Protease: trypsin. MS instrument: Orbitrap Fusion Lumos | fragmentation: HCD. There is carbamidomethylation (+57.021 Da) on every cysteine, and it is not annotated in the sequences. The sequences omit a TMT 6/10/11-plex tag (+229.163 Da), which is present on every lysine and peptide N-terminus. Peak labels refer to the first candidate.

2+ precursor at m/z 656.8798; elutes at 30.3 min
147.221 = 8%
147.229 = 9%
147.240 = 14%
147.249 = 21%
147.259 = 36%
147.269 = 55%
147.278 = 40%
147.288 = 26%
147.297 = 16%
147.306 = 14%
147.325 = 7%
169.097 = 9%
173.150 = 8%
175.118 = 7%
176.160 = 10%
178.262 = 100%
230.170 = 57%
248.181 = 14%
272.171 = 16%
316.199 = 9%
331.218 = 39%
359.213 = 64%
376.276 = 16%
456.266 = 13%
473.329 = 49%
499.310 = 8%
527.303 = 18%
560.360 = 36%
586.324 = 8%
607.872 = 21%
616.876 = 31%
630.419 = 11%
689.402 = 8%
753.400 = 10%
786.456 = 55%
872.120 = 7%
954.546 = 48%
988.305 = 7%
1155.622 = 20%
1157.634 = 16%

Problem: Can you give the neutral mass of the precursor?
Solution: The m/z less the proton mass (1.00728), all multiplied by 2, is 1311.745 Da.

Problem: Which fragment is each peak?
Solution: y1 +K = 376.28 | y2 +P = 473.33 | y3 +S = 560.36 | y4 +E = 689.40 | y5 +P = 786.46 | y7 +PA = 954.55 | b1 +E = 359.21 | b2 +P = 456.27 | b3 +A = 527.30 | b5 +PE = 753.40 | a1 = 331.22 | a3 = 499.31 | whole tag = 230.17

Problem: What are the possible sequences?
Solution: EPAPESPK
Conf.: 99%
Other possibilities: none

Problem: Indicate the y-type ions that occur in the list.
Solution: y1, y2, y3, y4, y5 and y7.